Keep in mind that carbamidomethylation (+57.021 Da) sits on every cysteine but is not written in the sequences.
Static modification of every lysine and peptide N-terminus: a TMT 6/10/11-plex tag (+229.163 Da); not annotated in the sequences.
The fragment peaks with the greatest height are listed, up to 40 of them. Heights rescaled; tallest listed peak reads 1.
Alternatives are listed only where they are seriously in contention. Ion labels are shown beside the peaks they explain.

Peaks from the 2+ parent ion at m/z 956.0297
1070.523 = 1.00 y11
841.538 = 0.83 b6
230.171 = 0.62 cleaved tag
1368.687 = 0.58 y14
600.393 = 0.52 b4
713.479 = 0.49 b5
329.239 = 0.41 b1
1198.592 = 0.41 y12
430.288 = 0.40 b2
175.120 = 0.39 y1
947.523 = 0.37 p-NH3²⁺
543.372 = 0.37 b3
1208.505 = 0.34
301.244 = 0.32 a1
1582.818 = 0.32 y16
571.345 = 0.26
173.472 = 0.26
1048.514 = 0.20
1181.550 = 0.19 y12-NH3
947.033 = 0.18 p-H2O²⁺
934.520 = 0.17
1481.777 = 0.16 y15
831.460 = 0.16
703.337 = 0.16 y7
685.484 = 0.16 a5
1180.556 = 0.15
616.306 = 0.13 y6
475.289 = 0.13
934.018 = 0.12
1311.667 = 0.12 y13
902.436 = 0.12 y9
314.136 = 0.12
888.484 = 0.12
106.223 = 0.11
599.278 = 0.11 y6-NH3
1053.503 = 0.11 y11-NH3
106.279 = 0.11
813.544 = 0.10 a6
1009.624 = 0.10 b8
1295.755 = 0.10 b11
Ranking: {"VTLGIQPAAQSPTGADR": "99%"}
Modified residues: only the fixed ones
Molecular formula: C79[13C]4H140N23[15N]O27
Mass error: +1.3 ppm
Intensity explained: 80%
Bonds covered: 10 of 16
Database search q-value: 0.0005
From protein: glucan endo-1,3-beta-D-glucosidase (CHLRE_12g513400v5, A0A2K3D3L3)
Residues: 247-263
Species: Chlamydomonas reinhardtii
Stretches of unproven order: P7-A8, A9-Q10, P12-D16

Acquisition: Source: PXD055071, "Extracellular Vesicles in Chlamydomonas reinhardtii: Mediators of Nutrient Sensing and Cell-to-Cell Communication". Source organism: Chlamydomonas reinhardtii. Experimental condition: material: extracellular vesicles from culture medium. Protease used: trypsin. The instrument in this experiment was Orbitrap Fusion; ions were fragmented by HCD.